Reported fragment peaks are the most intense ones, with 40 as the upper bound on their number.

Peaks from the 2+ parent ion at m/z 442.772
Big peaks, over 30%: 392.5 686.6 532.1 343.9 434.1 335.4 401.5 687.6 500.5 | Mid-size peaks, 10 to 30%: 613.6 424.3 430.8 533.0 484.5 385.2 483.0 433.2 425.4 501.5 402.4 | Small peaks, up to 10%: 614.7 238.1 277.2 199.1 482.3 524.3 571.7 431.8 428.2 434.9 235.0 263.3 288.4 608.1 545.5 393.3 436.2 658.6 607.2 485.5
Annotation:
288.4,y2
401.5,y3
500.5,y4
686.6,y5
343.9,y5++
392.5,y6++
199.1,b2
385.2,b3
484.5,b4
434.1,precursor-H2O++
402.4,y3 isotope
485.5,b4 isotope
501.5,y4 isotope
687.6,y5 isotope
Interpretation: TPWVLLR
Certainty: 99%
Other contenders: none
Modified residues: none
Elemental formula: C43H69N11O9
Matched intensity: 57%
Backbone bonds with an ion: 5 of 6
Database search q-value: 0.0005
Measured neutral mass: 883.529 Da
Residues the ladder does not order: L6-R7

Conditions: The sample material stems from Selaginella moellendorffii. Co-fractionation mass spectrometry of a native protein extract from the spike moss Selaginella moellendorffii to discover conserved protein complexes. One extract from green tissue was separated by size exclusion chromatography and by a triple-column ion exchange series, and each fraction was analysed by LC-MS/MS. Sample details: run type: fraction series; material: green tissue; extract: native protein extract, size exclusion chromatography; fraction: SEC fraction 23. Proteolysis: trypsin. What were the spectra measured on? Orbitrap Fusion Lumos. MS2 resolution: low (0.5 m/z tolerance).